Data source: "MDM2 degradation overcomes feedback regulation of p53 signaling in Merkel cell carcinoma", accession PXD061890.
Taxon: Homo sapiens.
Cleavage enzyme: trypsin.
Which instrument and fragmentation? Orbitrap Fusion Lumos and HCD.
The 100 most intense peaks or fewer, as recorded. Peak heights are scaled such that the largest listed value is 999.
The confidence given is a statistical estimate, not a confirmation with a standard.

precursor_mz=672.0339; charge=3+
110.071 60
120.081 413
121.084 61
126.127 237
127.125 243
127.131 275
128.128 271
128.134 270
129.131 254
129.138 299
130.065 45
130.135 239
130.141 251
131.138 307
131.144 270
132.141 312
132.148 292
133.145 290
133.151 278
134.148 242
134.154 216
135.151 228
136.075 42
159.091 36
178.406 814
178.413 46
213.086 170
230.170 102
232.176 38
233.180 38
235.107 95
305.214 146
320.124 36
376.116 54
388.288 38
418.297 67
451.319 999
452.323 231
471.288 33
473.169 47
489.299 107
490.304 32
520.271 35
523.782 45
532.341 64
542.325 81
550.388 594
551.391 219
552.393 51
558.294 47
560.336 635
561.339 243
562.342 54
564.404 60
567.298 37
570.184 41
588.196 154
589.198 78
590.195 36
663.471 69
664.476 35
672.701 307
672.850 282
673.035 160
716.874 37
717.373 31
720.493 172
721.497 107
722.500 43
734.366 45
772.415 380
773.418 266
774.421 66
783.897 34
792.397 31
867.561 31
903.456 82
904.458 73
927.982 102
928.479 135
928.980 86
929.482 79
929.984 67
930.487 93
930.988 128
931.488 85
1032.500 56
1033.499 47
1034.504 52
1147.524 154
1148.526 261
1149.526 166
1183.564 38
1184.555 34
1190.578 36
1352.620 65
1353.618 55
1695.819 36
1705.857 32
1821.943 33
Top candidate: (+304.21)-PSAPDMEDFGLVK(+304.21) (0.99)
Modifications: a TMTpro tag on the N-terminus and a TMTpro tag on K13; Error: +3.0 ppm; Matched intensity: 72%; Protein match: DNA polymerase epsilon catalytic subunit A (POLE, Q07864); Residues: 1207-1219; Taxon: Homo sapiens; Order not shown by the fragments: P1-S2, P4-D5
Annotated peaks:
120.081	imm. F
121.084	imm. F isotope
126.127	reporter ion
127.125	reporter ion
127.131	reporter ion
128.128	reporter ion
128.134	reporter ion
129.131	reporter ion
129.138	reporter ion
130.135	reporter ion
130.141	reporter ion
131.138	reporter ion
131.144	reporter ion
132.141	reporter ion
132.148	reporter ion
133.145	reporter ion
133.151	reporter ion
134.148	reporter ion
134.154	reporter ion
135.151	reporter ion
213.086	internal-PD
305.214	intact tag
320.124	internal-DFG
376.116	internal-DME
451.319	y1
452.323	y1 isotope
471.288	b2-18
473.169	internal-PDME
489.299	b2
490.304	b2 isotope
532.341	a3
542.325	b3-18
550.388	y2
551.391	y2 isotope
552.393	y2 2nd isotope
560.336	b3
561.339	b3 isotope
562.342	b3 2nd isotope
588.196	internal-PDMED
589.198	internal-PDMED isotope
663.471	y3
664.476	y3 isotope
720.493	y4
721.497	y4 isotope
722.500	y4 2nd isotope
772.415	b5
773.418	b5 isotope
774.421	b5 2nd isotope
867.561	y5
903.456	b6
904.458	b6 isotope
1032.500	b7
1033.499	b7 isotope
1034.504	b7 2nd isotope
1147.524	b8